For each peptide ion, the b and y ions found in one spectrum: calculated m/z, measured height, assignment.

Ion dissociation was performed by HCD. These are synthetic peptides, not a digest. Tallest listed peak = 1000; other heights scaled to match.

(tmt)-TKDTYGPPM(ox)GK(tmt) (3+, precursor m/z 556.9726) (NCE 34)
picco 338.197 int. 20 "b4++"
picco 339.196 int. 290 "y4++"
picco 376.276 int. 40 "y1+"
picco 387.723 int. 1000 "y5++"
picco 416.233 int. 220 "y6++"
picco 433.297 int. 190 "y2+"
picco 448.240 int. 20 "b6++"
picco 459.313 int. 50 "b2+"
picco 496.766 int. 30 "b7++"
picco 497.765 int. 20 "y7++"
picco 545.293 int. 20 "b8++"
picco 548.289 int. 20 "y8++"
picco 574.340 int. 100 "b3+"
picco 580.333 int. 70 "y3+"
picco 675.387 int. 120 "b4+"
picco 677.385 int. 550 "y4+"
picco 774.438 int. 60 "y5+"
picco 831.460 int. 60 "y6+"
picco 838.451 int. 200 "b5+"
picco 895.472 int. 430 "b6+"

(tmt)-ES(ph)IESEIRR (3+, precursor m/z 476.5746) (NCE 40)
picco 166.114 int. 30 "y2++"
picco 175.119 int. 910 "y1+"
picco 222.656 int. 1000 "y3++"
picco 287.177 int. 60 "y4++"
picco 330.693 int. 950 "y5++"
picco 331.220 int. 100 "y2+"
picco 359.213 int. 280 "b1+"
picco 395.214 int. 100 "y6++"
picco 451.756 int. 150 "y7++"
picco 526.211 int. 30 "b2+"
picco 573.347 int. 50 "y4+"
picco 660.379 int. 130 "y5+"
picco 768.338 int. 20 "b4+"
picco 789.421 int. 40 "y6+"

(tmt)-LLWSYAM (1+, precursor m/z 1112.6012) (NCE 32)
picco 221.095 int. 20 "y2+"
picco 343.254 int. 790 "b1+"
picco 456.338 int. 1000 "b2+"
picco 642.418 int. 500 "b3+"
picco 729.450 int. 490 "b4+"
picco 892.513 int. 260 "b5+"
picco 963.550 int. 200 "b6+"

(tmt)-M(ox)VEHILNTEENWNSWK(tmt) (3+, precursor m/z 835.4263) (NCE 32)
picco 371.691 int. 950 "b4++"
picco 376.276 int. 1000 "y1+"
picco 377.206 int. 30 "b1+"
picco 428.233 int. 440 "b5++"
picco 476.274 int. 50 "b2+"
picco 484.775 int. 200 "b6++"
picco 541.797 int. 290 "b7++"
picco 562.355 int. 400 "y2+"
picco 592.321 int. 120 "b8++"
picco 605.317 int. 210 "b3+"
picco 649.387 int. 580 "y3+"
picco 656.842 int. 180 "b9++"
picco 721.363 int. 250 "b10++"
picco 742.376 int. 470 "b4+"
picco 763.430 int. 770 "y4+"
picco 778.385 int. 250 "b11++"
picco 855.460 int. 220 "b5+"
picco 871.424 int. 50 "b12++"
picco 928.446 int. 30 "b13++"
picco 949.509 int. 280 "y5+"
picco 968.544 int. 130 "b6+"
picco 1063.552 int. 230 "y6+"
picco 1064.537 int. 120 "y15++"
picco 1082.587 int. 50 "b7+"
picco 1192.595 int. 160 "y7+"
picco 1312.677 int. 20 "b9+"
picco 1321.637 int. 90 "y8+"
picco 1422.685 int. 50 "y9+"
picco 1441.719 int. 20 "b10+"
picco 1536.728 int. 70 "y10+"
picco 1555.762 int. 10 "b11+"
picco 1649.812 int. 30 "y11+"

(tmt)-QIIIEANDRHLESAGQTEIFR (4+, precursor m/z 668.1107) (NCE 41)
picco 120.081 int. 170 "immonium F"
picco 175.119 int. 330 "y1+"
picco 322.187 int. 80 "y2+"
picco 358.229 int. 540 "b1+"
picco 435.271 int. 240 "y3+"
picco 471.313 int. 1000 "b2+"
picco 554.644 int. 50 "b12+++"
picco 564.314 int. 180 "y4+"
picco 584.397 int. 670 "b3+"
picco 641.869 int. 380 "b9++"
picco 665.362 int. 370 "y5+"
picco 697.481 int. 200 "b4+"
picco 710.399 int. 440 "b10++"
picco 766.941 int. 80 "b11++"
picco 772.402 int. 70 "y13++"
picco 793.420 int. 60 "y6+"
picco 826.524 int. 140 "b5+"
picco 831.462 int. 150 "b12++"
picco 850.442 int. 260 "y7+"
picco 886.937 int. 90 "y15++"
picco 921.479 int. 120 "y8+"
picco 922.456 int. 160 "y16++"
picco 939.008 int. 60 "b15++"
picco 986.977 int. 90 "y17++"
picco 1008.511 int. 190 "y9+"
picco 1043.519 int. 60 "y18++"
picco 1126.631 int. 70 "b8+"
picco 1137.553 int. 110 "y10+"
picco 1387.696 int. 60 "y12+"

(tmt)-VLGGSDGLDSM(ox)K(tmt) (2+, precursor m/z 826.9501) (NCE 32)
picco 329.239 int. 1000 "b1+"
picco 376.276 int. 370 "y1+"
picco 442.323 int. 510 "b2+"
picco 499.344 int. 190 "b3+"
picco 523.311 int. 40 "y2+"
picco 556.366 int. 90 "b4+"
picco 610.343 int. 340 "y3+"
picco 643.398 int. 80 "b5+"
picco 662.834 int. 10 "y11++"
picco 725.370 int. 60 "y4+"
picco 758.425 int. 670 "b6+"
picco 815.446 int. 70 "b7+"
picco 895.476 int. 180 "y6+"
picco 928.530 int. 80 "b8+"
picco 1010.503 int. 20 "y7+"
picco 1043.557 int. 370 "b9+"
picco 1130.589 int. 40 "b10+"
picco 1154.556 int. 20 "y9+"
picco 1211.578 int. 70 "y10+"
picco 1277.625 int. 10 "b11+"
picco 1324.662 int. 70 "y11+"

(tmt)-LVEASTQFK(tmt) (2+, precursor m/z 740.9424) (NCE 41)
picco 343.254 int. 1000 "b1+"
picco 376.276 int. 420 "y1+"
picco 442.323 int. 480 "b2+"
picco 523.344 int. 350 "y2+"
picco 571.365 int. 640 "b3+"
picco 642.402 int. 310 "b4+"
picco 651.403 int. 140 "y3+"
picco 729.434 int. 210 "b5+"
picco 752.450 int. 120 "y4+"
picco 830.482 int. 100 "b6+"
picco 839.482 int. 150 "y5+"
picco 910.520 int. 160 "y6+"
picco 958.541 int. 110 "b7+"
picco 1039.562 int. 100 "y7+"
picco 1105.609 int. 30 "b8+"
picco 1138.631 int. 90 "y8+"